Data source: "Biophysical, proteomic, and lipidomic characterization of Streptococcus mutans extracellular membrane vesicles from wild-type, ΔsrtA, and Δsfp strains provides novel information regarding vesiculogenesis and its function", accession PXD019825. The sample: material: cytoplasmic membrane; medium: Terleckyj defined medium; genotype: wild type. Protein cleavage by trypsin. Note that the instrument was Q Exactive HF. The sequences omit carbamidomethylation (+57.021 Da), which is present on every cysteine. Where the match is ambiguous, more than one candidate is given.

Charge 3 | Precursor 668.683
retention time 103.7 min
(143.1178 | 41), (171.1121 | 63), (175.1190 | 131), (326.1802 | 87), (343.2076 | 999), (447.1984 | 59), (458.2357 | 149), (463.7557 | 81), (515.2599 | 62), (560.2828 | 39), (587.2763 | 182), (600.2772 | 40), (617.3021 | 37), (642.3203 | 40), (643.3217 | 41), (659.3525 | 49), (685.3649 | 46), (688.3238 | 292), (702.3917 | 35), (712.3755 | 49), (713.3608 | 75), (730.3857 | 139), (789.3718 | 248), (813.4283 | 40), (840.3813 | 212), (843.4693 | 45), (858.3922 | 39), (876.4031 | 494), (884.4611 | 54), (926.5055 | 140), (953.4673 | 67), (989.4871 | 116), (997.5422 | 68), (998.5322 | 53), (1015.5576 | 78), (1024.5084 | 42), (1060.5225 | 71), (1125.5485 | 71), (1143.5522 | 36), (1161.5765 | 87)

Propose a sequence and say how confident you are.
IGIGGFNALTALSTTEDPAR - 0.99

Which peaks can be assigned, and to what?
343.2076 → y3+
876.4031 → y8+
688.3238 → y6+
789.3718 → y7+
587.2763 → y5+
458.2357 → y4+
926.5055 → b10-H2O+
730.3857 → b8+
175.1190 → y1+
989.4871 → y9+
326.1802 → y3-NH3+
1161.5765 → y11+
1015.5576 → b11+
713.3608 → b8-NH3+
1060.5225 → y10+
997.5422 → b11-H2O+
171.1121 → b2+
998.5322 → b11-NH3+
712.3755 → b8-H2O+
659.3525 → b7+
843.4693 → b9+
143.1178 → a2+
642.3203 → b7-NH3+
858.3922 → y8-H2O+
1143.5522 → y11-H2O+
702.3917 → a8+

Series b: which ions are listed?
b2, b7, b8, b9 and b11.

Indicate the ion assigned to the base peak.
m/z 343.2076, ion y3+, the last 3 residues (PAR), charge 1+.

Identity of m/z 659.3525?
The annotation at m/z 659.3525 is b7+, which stands for the first 7 residues (IGIGGFN), charge 1+.